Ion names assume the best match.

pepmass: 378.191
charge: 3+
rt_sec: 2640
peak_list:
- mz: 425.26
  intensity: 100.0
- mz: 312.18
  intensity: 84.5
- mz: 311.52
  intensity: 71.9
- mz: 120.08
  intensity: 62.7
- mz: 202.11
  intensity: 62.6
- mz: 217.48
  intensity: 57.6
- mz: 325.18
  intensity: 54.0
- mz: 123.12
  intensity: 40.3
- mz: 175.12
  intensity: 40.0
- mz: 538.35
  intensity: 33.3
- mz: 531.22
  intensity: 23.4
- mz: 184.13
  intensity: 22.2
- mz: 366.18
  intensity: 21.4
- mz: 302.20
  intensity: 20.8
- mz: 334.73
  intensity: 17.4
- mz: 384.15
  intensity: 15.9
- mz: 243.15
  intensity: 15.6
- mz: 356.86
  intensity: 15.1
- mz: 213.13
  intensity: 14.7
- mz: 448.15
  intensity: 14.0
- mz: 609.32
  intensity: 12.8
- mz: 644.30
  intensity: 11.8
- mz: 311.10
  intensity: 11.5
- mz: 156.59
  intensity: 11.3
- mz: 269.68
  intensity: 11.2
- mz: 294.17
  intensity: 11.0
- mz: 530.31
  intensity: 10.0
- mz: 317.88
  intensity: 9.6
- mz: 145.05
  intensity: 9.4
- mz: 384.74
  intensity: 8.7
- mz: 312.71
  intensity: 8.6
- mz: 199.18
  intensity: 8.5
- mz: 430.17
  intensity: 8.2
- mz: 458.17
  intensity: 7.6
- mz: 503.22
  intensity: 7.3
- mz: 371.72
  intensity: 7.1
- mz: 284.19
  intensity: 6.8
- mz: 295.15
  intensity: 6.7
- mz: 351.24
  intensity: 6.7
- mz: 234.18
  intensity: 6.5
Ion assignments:
175.12 → y1 +R
312.18 → y2 +H
156.59 → y2²⁺
425.26 → y3 +I
213.13 → y3²⁺
538.35 → y4 +I
269.68 → y4²⁺
371.72 → y6²⁺ +GF
448.15 → b4
294.17 → y2-H2O
295.15 → y2-NH3
384.15 → b4-CH4SO
531.22 → b5-CH4SO
644.30 → b6-CH4SO
356.86 → parent-CH4SO³⁺
120.08 → F immonium
Putative peptide: M[Oxidation]ENGFIIHR [confident, 99%]
Modifications: oxidation on M1
Chemical formula: C49H77N15O14S
Monoisotopic mass: 1131.5495 Da
Bond coverage: 6 of 8
Protein match: N-acetyltransferase domain-containing protein (RvY_16239-1, A0A1D1VXR3)
Measured neutral mass: 1131.551 Da

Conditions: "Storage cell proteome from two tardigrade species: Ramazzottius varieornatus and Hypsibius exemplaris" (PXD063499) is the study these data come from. Species in the dataset: Ramazzottius varieornatus and Hypsibius exemplaris. Sample conditions: material: storage cells; treatment: starved 48 h. Enzymatic digestion was performed using trypsin. The peptide ions were fragmented by HCD; the mass spectrometer was Orbitrap Exploris 480.